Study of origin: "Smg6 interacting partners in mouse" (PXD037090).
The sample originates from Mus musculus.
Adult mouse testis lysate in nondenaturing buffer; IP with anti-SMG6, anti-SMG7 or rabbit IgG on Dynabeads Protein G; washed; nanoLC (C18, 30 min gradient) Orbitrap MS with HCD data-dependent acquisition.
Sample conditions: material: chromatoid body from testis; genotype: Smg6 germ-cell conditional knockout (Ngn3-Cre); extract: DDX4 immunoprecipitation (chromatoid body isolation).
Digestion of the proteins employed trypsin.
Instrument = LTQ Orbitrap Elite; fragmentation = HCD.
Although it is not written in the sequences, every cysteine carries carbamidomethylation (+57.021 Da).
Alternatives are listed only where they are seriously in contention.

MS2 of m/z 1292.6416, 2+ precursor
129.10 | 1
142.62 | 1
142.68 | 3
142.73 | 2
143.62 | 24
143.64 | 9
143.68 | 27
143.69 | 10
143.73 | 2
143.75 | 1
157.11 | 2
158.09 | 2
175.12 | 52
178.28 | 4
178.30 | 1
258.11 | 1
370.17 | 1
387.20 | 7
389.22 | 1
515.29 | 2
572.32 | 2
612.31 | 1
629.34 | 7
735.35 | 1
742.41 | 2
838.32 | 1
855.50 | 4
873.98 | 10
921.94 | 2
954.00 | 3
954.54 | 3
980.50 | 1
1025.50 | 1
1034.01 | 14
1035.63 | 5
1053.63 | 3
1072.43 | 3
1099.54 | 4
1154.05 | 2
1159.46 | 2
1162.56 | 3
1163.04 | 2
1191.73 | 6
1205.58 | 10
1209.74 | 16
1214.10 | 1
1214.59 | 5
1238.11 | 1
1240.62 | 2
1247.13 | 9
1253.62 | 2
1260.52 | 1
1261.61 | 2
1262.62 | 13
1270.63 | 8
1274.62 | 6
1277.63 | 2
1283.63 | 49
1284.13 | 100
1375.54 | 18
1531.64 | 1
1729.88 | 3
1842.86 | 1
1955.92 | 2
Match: LFQECCPHSTDRVVLIGGKPDR
How sure: confident
Mods: only the fixed ones; Formula: C110H178N34O34S2; Theoretical neutral mass: 2583.2686 Da; Mass error: +0.0 ppm; Matched intensity: 69%; Cleavages seen: 17 of 21; Observed mass: 2583.269 Da; Residues whose order the peaks leave open: L1-F2, P7-H8, P20-D21
Fragment ions: {"175.12": "y1", "387.20": "y3", "515.29": "y4", "572.32": "y5", "629.34": "y6", "742.41": "y7", "855.50": "y8", "1053.63": "y10", "1209.74": "y11", "873.98": "y16^2+", "954.00": "y17^2+", "1034.01": "y18^2+", "1162.56": "y20^2+", "389.22": "b3", "838.32": "b6", "1072.43": "b8", "1159.46": "b9", "1260.52": "b10", "1375.54": "b11", "1531.64": "b12", "1842.86": "b15", "921.94": "b15^2+", "1099.54": "b19^2+", "1205.58": "b21^2+", "157.11": "y1-18", "158.09": "y1-17", "370.17": "y3-17", "612.31": "y6-17", "1035.63": "y10-18", "1191.73": "y11-18", "1025.50": "y18-17^2+", "1154.05": "y20-17^2+", "1283.63": "parent-18^2+", "1284.13": "parent-17^2+", "258.11": "int. QE"}